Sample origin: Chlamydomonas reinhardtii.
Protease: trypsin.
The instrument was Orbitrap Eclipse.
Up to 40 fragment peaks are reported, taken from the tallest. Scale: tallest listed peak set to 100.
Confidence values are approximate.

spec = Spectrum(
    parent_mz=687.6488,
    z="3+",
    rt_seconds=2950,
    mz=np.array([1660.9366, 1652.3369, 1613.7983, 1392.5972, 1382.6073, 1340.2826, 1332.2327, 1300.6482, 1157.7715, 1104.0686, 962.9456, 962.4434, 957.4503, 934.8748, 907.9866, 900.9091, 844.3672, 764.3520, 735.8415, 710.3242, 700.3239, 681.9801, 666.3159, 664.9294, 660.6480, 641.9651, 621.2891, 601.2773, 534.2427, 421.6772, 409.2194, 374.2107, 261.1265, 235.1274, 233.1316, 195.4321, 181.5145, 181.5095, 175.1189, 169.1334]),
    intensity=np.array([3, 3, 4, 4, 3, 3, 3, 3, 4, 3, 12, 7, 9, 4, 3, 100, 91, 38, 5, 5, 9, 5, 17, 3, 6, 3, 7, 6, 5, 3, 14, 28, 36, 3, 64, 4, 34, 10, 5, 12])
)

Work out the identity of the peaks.
900.9091 y15++; 844.3672 y14++; 233.1316 a2+; 764.3520 y13++; 261.1265 b2+; 374.2107 b3+; 666.3159 parent-CH4SO+++; 409.2194 y3+; 700.3239 y11++; 957.4503 y16++; 621.2891 y9++; 735.8415 y12++; 175.1189 y1+; 710.3242 y5+; 534.2427 b4+; 1382.6073 y11-NH3+

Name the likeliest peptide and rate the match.
M(+15.99)IIC(+57.02)GASAYPRDWDYAR
Probability: 99%

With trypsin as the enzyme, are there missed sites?
n = 1; after R11.

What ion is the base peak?
m/z 900.9091, ion y15++, the last 15 residues (ICGASAYPRDWDYAR), charge 2+.